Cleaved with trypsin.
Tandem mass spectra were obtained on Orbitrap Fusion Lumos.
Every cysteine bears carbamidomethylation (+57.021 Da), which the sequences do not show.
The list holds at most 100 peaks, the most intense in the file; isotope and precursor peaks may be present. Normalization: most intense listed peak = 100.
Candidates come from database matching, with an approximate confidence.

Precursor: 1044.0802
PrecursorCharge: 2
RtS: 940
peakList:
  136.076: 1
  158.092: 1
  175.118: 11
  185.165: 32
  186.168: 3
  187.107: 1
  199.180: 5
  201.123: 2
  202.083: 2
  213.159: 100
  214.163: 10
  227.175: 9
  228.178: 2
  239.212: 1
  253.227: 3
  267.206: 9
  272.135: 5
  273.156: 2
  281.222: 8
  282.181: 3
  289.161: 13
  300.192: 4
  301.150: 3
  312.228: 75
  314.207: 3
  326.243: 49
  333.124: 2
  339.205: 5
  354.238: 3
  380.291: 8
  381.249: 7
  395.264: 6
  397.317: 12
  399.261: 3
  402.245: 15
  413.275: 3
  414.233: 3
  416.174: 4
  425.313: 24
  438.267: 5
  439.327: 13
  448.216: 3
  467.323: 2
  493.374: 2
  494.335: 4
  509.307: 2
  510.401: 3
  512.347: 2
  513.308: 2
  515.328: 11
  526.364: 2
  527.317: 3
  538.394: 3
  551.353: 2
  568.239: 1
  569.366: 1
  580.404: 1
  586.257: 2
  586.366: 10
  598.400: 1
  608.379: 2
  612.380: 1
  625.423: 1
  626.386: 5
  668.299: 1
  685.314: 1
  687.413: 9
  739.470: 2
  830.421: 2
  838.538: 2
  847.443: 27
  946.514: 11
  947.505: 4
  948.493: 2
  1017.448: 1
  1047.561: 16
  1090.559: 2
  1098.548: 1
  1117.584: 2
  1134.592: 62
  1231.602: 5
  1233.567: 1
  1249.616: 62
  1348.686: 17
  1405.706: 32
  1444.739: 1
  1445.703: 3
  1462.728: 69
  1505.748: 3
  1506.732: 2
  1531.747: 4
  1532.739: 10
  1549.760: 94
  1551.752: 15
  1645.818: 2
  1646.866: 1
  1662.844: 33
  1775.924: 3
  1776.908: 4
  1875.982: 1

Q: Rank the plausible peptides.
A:
* VLVLLSGGVDSTVCTALLNR | 0.99

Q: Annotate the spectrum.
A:
175.118 → y1+
289.161 → y2+
402.245 → y3+
515.328 → y4+
586.366 → y5+
687.413 → y6+
847.443 → y7+
946.514 → y8+
1047.561 → y9+
1134.592 → y10+
1249.616 → y11+
1348.686 → y12+
1405.706 → y13+
1462.728 → y14+
1549.760 → y15+
1662.844 → y16+
1775.924 → y17+
213.159 → b2+
312.228 → b3+
425.313 → b4+
538.394 → b5+
625.423 → b6+
739.470 → b8+
838.538 → b9+
158.092 → y1-NH3+
272.135 → y2-NH3+
830.421 → y7-NH3+
1231.602 → y11-H2O+
1445.703 → y14-NH3+
1531.747 → y15-H2O+
1532.739 → y15-NH3+
1645.818 → y16-NH3+
185.165 → a2+
397.317 → a4+
510.401 → a5+
199.180 → internal LL-CO
201.123 → internal LS
202.083 → internal SGG
227.175 → internal LL
301.150 → internal SGGV
314.207 → internal LLS
326.243 → internal LVL
333.124 → internal CTA
399.261 → internal TALL
413.275 → internal VLLS
439.327 → internal LVLL
186.168 → a2+ M+1
214.163 → b2+ M+1
228.178 → internal LL M+1

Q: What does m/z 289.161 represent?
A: The ion at m/z 289.161 is y2+, corresponding to the last 2 residues (NR), charge 1+.